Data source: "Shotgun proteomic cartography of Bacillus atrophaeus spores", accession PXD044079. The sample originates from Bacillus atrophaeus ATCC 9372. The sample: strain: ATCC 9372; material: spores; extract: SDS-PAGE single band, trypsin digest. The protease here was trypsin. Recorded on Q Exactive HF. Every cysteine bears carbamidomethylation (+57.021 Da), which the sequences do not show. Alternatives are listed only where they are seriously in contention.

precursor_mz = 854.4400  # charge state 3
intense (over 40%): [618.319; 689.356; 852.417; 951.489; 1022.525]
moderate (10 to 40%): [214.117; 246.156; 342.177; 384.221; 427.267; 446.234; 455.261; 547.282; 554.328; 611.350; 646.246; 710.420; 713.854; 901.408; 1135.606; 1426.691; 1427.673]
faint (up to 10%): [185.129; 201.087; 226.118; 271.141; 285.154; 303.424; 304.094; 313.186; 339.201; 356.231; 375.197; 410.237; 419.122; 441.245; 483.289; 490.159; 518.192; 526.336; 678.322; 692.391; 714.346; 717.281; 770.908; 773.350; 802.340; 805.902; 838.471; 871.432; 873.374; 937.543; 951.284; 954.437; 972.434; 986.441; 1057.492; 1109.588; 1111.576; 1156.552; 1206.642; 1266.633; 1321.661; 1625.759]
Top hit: AAAAGIVGVQVDGMDALAVYAATAEAR
Match confidence: confident
Mods: none; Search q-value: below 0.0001; Protein: Pyruvate dehydrogenase E1 component subunit alpha (BATR1942_05060, A0ABN3Z841); Species: Bacillus atrophaeus; Order not fixed by the main ion series: D12-G13, A26-R27
Peak labels: 246.156 y2 | 375.197 y3 | 446.234 y4 | 547.282 y5 | 618.319 y6 | 689.356 y7 | 852.417 y8 | 951.489 y9 | 1022.525 y10 | 1135.606 y11 | 1206.642 y12 | 1321.661 y13 | 214.117 b3 | 285.154 b4 | 342.177 b5 | 455.261 b6 | 554.328 b7 | 611.350 b8 | 710.420 b9 | 838.471 b10 | 937.543 b11 | 1109.588 b13 | 1426.691 b16 | 427.267 a6 | 526.336 a7 | 185.129 internal-AL | 201.087 internal-AE | 271.141 internal-AAAG | 304.094 internal-DGM | 313.186 internal-AAGI | 384.221 internal-VGVQ | 419.122 internal-DGMD